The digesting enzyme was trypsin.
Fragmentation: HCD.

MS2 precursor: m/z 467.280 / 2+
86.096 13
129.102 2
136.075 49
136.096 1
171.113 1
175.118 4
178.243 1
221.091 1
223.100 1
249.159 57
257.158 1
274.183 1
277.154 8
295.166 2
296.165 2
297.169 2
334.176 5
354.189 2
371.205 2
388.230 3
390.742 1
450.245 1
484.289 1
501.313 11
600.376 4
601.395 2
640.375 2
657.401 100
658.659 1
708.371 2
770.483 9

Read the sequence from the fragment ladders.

The 2+ precursor at m/z 467.280 corresponds to a neutral mass of 932.545 Da.

Reading from the C-terminal end, the y series starts at water plus a proton (19.018):
y1 175.118: +156.100 = R
y2 274.183: +99.065 = V
y3 388.230: +114.047 = N
y4 501.313: +113.083 = L/I
y5 600.376: +99.063 = V
y6 657.401: +57.025 = G
y7 770.483: +113.082 = L/I
Taking the last y ion from MH+ leaves 163.07 = Y

The b ladder begins at 1.007 (a proton) and is read from the N-terminus:
b2 277.154: +276.147 = a gap consistent with L/I + Y
b3 334.176: +57.022 = G

The peptide matched here is YIGVLNVR; its mass is calculated as 932.544 Da. The steps do not tell L from I, so the letters chosen there are not shown by the ladders.

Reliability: 99%
Matched peaks:
ion	m/z
y1+	175.118
y2+	274.183
y3+	388.230
y4+	501.313
y5+	600.376
y6+	657.401
y7+	770.483
b2+	277.154
b3+	334.176
y2-NH3+	257.158
y3-NH3+	371.205
y4-NH3+	484.289
y6-NH3+	640.375
a2+	249.159
internal IG	171.113
L/I immonium	86.096
Y immonium	136.075